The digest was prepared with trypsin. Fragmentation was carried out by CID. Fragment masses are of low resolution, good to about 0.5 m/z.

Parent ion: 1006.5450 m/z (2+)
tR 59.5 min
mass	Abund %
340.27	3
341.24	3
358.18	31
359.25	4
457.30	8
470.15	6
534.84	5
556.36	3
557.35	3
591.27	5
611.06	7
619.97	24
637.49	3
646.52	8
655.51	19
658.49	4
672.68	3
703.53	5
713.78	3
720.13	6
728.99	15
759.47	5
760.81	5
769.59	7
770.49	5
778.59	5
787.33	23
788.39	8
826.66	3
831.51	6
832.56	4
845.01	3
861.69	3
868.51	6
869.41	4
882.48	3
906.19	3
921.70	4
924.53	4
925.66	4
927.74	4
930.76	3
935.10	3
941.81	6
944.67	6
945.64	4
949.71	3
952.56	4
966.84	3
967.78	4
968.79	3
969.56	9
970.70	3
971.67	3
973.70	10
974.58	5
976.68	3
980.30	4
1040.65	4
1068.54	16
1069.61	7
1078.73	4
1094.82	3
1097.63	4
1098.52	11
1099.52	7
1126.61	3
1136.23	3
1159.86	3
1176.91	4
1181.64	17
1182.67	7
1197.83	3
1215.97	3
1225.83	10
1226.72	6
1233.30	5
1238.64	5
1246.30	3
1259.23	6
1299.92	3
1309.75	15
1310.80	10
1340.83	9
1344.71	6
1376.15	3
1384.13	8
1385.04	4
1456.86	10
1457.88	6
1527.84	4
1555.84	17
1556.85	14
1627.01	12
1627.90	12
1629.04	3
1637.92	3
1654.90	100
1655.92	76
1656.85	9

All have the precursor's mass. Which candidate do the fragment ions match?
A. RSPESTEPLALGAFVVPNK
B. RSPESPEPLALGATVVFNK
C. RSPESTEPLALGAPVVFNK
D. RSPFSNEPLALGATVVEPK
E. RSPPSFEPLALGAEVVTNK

A: RSPESTEPLALGAFVVPNK.

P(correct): 0.99
Fragment annotation:
* 1654.90 = b16
* 1655.92 = b16 13C
* 358.18 = y3
* 619.97 = b12^2
* 787.33 = b7
* 655.51 = b13^2
* 1181.64 = b11
* 1555.84 = b15
* 1068.54 = b10
* 1309.75 = b13
* 1556.85 = b15 13C
* 1225.83 = y12
* 1456.86 = b14
* 1310.80 = b13 13C
* 969.56 = a9
* 457.30 = y4
* 788.39 = b7 13C
* 1069.61 = b10 13C
* 1182.67 = b11 13C
* 831.51 = y8
* 1226.72 = y12 13C
* 944.67 = y9
* 1457.88 = b14 13C
* 759.47 = a7
* 703.53 = y6
* 1238.64 = b12
* 945.64 = y9 13C
* 1527.84 = a15
* 359.25 = y3 13C
* 832.56 = y8 13C
* 556.36 = y5
* 340.27 = y3-18
* 1637.92 = b16-17